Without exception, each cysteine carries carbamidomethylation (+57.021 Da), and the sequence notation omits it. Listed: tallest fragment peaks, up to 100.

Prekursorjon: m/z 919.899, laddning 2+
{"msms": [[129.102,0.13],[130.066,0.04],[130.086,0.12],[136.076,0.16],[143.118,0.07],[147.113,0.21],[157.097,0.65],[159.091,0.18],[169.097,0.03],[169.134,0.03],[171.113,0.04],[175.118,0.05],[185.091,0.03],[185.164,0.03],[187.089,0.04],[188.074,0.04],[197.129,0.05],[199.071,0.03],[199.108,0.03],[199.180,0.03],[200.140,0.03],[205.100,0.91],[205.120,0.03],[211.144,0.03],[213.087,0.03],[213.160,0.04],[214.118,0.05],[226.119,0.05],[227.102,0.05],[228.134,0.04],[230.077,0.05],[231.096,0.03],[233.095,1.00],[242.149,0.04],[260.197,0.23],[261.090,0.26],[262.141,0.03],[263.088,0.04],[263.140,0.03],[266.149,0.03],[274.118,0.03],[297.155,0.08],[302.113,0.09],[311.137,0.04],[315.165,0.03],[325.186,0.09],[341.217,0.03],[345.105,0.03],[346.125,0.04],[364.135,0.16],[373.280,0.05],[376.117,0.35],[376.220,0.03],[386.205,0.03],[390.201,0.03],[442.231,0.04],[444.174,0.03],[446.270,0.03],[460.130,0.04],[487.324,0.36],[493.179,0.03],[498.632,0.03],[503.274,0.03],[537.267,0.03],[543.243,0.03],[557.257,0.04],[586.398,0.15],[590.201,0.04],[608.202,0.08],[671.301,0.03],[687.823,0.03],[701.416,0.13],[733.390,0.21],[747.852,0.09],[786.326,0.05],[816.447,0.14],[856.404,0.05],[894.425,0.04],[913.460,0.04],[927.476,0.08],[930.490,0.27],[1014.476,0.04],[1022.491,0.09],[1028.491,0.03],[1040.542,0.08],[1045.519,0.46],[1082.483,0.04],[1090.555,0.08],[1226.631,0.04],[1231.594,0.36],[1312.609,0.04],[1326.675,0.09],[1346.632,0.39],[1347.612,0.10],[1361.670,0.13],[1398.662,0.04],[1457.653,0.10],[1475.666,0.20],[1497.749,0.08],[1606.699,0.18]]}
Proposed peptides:
* TMMEDWDNDDVNLLK | 99%
Mods: none
Elemental formula: C77H119N19O29S2
Calculated monoisotopic mass: 1837.7863 Da
Matched intensity: 66%
Backbone bonds with an ion: 13 of 14
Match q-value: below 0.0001
Species: Phaeocystis antarctica
Identified fragments:
ion	m/z
y1	147.113
y2	260.197
y3	373.280
y4	487.324
y5	586.398
y6	701.416
y7	816.447
y8	930.490
y9	1045.519
y10	1231.594
y11	1346.632
y12	1475.666
y13	1606.699
b2	233.095
b3	364.135
b4	493.179
b5	608.202
y1-H2O	129.102
y1-NH3	130.086
y8-NH3	913.460
y9-NH3	1028.491
y12-H2O	1457.653
b3-H2O	346.125
b5-H2O	590.201
a2	205.100
internal-NL-CO	200.140
internal-VN	214.118
internal-NL	228.134
internal-ME	261.090
internal-MM	263.088
internal-DW-CO	274.118
internal-DW	302.113
internal-NLL	341.217
internal-DND	345.105
internal-MED	376.117
internal-DVNL	442.231
internal-NDDV	444.174
internal-DNDD	460.130
W immonium	159.091
Apparently also in the isolation window: GDGIAEAWLGHPVFQDK (2+), giving b3 230.077, y2 262.141, y3 390.201, y4 537.267, b6 543.243, y6 733.390, y10 1226.631, y13 1497.749

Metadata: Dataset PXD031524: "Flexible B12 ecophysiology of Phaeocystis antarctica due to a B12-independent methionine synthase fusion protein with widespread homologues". The sample was obtained from Phaeocystis antarctica. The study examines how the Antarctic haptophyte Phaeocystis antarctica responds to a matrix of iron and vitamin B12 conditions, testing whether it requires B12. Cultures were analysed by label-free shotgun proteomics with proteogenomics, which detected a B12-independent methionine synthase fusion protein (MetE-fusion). Peptides were produced with trypsin as the protease. Mass spectrometer: Q Exactive.